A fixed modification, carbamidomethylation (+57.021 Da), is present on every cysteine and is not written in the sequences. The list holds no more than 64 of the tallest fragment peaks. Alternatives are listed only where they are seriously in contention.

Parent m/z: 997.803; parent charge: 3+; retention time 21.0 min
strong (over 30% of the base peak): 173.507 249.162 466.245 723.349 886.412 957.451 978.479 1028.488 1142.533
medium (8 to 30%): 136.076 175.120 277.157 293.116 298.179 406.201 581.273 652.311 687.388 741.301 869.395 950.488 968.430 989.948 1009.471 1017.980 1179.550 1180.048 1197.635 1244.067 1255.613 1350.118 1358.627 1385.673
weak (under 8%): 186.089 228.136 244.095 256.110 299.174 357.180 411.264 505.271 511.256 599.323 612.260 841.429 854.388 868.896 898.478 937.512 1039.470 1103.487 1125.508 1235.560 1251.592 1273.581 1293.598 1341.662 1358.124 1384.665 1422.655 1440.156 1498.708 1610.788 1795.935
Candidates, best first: {"IYEVEGM(+15.99)RWAGNANELNAAYAADGYAR": "likely", "IYEVEGMRW(+15.99)AGNANELNAAYAADGYAR": "long shot"}
The peaks do not settle the modification site.
Species: Saccharomyces cerevisiae
Precursor neutral mass: 2990.387 Da
Peak annotations (best match):
175.12	y1+
466.25	y4+
581.27	y5+
652.31	y6+
723.35	y7+
886.41	y8+
957.45	y9+
1028.49	y10+
1142.53	y11+
1255.61	y12+
1384.67	y13+
1498.71	y14+
1179.55	y22++
1244.07	y23++
1293.60	y24++
1358.12	y25++
277.16	b2+
406.20	b3+
505.27	b4+
1251.59	b10+
1422.66	b12+
868.90	b15++
1017.98	b18++
1125.51	y11-NH3+
1235.56	y23-NH3++
1009.47	b18-NH3++
249.16	a2+
186.09	int NA
228.14	int LN
244.10	int NE
293.12	int YE
299.17	int LNA
357.18	int NEL
136.08	immonium Y
869.40	b15++ iso1
1180.05	y22++ iso1
1358.63	y25++ iso1
1385.67	y13+ iso1

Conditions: The sample material stems from Saccharomyces cerevisiae. Recorded for this sample: method: nano C18 LC, Orbitrap Fusion DDA, label-free. The digestion used trypsin. The method of fragmentation was HCD.